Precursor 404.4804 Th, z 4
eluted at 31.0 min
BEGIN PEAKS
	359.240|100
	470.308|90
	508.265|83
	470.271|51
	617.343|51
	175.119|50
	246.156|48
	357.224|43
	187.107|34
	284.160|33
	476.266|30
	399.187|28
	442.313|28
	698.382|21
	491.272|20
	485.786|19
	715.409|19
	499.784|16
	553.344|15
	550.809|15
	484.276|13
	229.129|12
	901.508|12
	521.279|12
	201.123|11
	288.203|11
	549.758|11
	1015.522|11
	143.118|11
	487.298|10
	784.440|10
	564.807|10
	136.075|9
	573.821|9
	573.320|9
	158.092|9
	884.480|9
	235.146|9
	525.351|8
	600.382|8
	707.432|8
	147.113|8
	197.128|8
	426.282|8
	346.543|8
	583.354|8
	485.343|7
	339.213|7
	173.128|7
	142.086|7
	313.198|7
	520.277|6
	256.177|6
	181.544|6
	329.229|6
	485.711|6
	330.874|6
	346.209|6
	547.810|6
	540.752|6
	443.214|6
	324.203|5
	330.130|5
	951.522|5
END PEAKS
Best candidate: RVTIM[+15.9949]PK[+58.0055]DIQLAR (moderate)
Measured neutral mass: 1613.892 Da
Fragment matches:
- 175.119: y1 +R
- 246.156: y2 +A
- 359.240: y3 +L
- 487.298: y4 +Q
- 600.382: y5 +I
- 715.409: y6 +D
- 901.508: y7 +K[+58.0055]
- 499.784: y8^2 +P
- 256.177: b2 +RV
- 357.224: b3 +T
- 470.308: b4 +I
- 617.343: b5 +M[+15.9949]
- 1015.522: b8 +PK[+58.0055]D
- 508.265: b8^2
- 564.807: b9^2 +I
- 158.092: y1-NH3
- 229.129: y2-NH3
- 470.271: y4-NH3
- 583.354: y5-NH3
- 698.382: y6-NH3
- 884.480: y7-NH3
- 491.272: y8-NH3^2
- 339.213: b3-H2O
- 553.344: b5-CH4SO
- 951.522: b8-CH4SO
- 329.229: a3
- 442.313: a4
- 173.128: int(VT-CO)
- 201.123: int(VT)
- 284.160: int(PK[+58.0055])
- 399.187: int(PK[+58.0055]D)

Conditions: Species sampled: Homo sapiens. Recorded for this sample: strain: JVM2; material: nuclear protein extract; genotype: BioID2-SOX11 fusion; treatment: doxycycline 0.1 ug/mL and biotin 50 uM; time: 24 h; extract: streptavidin pull-down of biotinylated proteins. The proteins were cleaved with trypsin. Instrument: Orbitrap Fusion Lumos (fragmentation by HCD).